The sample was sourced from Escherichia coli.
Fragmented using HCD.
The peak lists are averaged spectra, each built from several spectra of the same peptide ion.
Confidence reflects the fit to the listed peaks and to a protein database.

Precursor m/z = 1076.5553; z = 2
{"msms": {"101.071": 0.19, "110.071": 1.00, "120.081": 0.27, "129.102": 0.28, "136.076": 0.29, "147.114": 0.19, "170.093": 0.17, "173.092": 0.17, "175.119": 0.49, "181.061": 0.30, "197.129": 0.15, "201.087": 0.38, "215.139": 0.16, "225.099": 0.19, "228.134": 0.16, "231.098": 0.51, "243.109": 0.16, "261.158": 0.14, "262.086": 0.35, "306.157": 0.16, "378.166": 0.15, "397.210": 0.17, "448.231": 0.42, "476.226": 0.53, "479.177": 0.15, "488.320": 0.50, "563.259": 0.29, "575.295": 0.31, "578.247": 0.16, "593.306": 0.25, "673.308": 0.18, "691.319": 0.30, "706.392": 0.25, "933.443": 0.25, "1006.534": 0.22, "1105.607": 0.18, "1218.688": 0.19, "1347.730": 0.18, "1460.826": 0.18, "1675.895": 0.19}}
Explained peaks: y1 +R 175.119, y4 +ISL 488.320, y9 1006.534, y10 +V 1105.607, y11 +L 1218.688, y12 +E 1347.730, y13 +L 1460.826, b4 476.226, b5 +S 563.259, a4 448.231, Q immonium 101.071, H immonium 110.071, F immonium 120.081
Proposed sequence: Q(pyro)VQHSQ(deam)LELVANFADISLR (0.65); alternatively Q(pyro)VQHSQLELVAN(deam)FADISLR (0.20); alternatively Q(pyro)VQ(deam)HSQLELVANFADISLR (0.10)
These differ only in where the modification sits.
Organism: Escherichia coli